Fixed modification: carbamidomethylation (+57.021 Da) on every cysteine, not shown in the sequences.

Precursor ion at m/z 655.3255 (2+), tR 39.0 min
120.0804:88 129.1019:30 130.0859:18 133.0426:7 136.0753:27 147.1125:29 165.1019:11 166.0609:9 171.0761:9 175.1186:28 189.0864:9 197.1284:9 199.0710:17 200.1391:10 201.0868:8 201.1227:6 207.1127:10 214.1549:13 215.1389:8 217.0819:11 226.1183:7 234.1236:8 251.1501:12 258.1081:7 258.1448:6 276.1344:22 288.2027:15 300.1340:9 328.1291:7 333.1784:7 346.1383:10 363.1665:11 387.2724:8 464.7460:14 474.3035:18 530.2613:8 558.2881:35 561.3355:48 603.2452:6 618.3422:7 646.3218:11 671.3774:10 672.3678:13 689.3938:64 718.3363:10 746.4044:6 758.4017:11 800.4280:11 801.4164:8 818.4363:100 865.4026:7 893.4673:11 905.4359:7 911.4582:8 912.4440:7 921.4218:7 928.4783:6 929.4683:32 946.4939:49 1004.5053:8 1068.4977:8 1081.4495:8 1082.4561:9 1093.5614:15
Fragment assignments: y1 (175.1186) | y2 (288.2027) | y3 (387.2724) | y4 (474.3035) | y5 (561.3355) | y6 (689.3938) | y7 (818.4363) | y8 (946.4939) | y9 (1093.5614) | b2 (217.0819) | y6-H2O (671.3774) | y6-NH3 (672.3678) | y7-H2O (800.4280) | y7-NH3 (801.4164) | y8-H2O (928.4783) | y8-NH3 (929.4683) | y8-H2O++ (464.7460) | b2-H2O (199.0710) | b3-H2O (346.1383) | b5-H2O (603.2452) | a2 (189.0864) | p-H2O++ (646.3218) | int. QE (258.1081) | int. FQ (276.1344) | int. SFQ (363.1665) | imm. F (120.0804)
Potential peptides:
#1 ESFQEQSSVIR	99%
Theoretical neutral mass: 1308.6310 Da; Precursor mass error: +4.2 ppm; Bond coverage: 9 of 10; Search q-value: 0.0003; Protein match: Kallikrein-6 (KLK6, A0A6J2EVS8); Protein positions: 83-93; Observed mass: 1308.636 Da

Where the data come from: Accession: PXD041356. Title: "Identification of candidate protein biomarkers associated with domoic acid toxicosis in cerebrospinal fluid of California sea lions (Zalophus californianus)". The sample under study is from Zalophus californianus. Experimental condition: material: cerebrospinal fluid; setting: stranded animals in rehabilitation, collected post-mortem. Digestion was done with trypsin. Measured on Orbitrap Fusion Lumos.